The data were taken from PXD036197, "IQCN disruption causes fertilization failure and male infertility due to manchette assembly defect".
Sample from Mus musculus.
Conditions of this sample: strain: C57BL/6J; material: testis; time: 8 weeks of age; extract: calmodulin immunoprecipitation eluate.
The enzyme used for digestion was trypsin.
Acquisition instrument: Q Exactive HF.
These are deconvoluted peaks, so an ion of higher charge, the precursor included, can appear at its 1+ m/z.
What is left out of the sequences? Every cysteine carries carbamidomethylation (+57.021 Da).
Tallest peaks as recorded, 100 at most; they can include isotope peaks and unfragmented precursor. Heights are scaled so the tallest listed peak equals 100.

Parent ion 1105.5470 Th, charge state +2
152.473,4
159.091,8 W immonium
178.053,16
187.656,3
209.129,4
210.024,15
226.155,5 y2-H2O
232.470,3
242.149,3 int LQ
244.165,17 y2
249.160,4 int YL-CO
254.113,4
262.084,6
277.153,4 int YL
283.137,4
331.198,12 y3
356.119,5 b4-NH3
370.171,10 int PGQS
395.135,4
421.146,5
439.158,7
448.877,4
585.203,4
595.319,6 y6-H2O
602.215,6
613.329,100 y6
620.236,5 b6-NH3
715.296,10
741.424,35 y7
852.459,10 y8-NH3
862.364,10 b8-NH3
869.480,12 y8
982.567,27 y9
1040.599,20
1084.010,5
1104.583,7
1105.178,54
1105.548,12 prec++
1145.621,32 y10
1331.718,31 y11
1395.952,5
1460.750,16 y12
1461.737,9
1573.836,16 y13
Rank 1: SNGNTYLEWYLQKPGQSPK
Reliability: secure, 99%
Modified residues: none
Calculated monoisotopic mass: 2209.0804 Da
Precursor mass error: -0.4 ppm
Share of listed intensity explained: 66%
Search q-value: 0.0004
Residues whose order the peaks leave open: S1-Y6, P14-Q16, P18-K19